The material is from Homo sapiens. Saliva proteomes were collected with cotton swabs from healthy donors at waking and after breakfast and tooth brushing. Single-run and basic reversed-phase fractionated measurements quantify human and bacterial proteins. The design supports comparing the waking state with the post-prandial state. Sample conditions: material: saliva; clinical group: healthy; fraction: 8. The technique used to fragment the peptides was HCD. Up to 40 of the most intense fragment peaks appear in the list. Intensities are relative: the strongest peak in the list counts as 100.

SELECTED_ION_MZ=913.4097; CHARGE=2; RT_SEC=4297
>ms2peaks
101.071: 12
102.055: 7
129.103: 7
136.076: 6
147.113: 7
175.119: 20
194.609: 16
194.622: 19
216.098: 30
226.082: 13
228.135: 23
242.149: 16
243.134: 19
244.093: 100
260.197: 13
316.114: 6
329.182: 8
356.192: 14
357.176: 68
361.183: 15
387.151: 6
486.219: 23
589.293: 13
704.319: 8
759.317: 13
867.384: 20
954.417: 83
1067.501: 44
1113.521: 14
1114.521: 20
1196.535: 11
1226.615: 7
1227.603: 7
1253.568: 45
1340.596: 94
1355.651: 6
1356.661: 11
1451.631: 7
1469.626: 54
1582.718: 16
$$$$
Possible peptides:
1) NELESGQ[+0.9840]ISYDEVGER: near certain
Error: +1.9 ppm; Protein: Desmoplakin (DSP, P15924); Protein's organism: Homo sapiens
Ion assignments: 244.093 [b2]; 1340.596 [y12]; 954.417 [y8]; 357.176 [b3]; 1469.626 [y13]; 1253.568 [y11]; 1067.501 [y9]; 216.098 [a2]; 486.219 [b4]; 175.119 [y1]; 867.384 [y7]; 243.134 [int EL]; 1582.718 [y14]; 361.183 [y3]; 226.082 [b2-H2O]; 759.317 [b7]; 589.293 [y5]; 1196.535 [y10]; 329.182 [a3]; 704.319 [y6]; 102.055 [Imm-E]; 1451.631 [y13-H2O]; 136.076 [Imm-Y]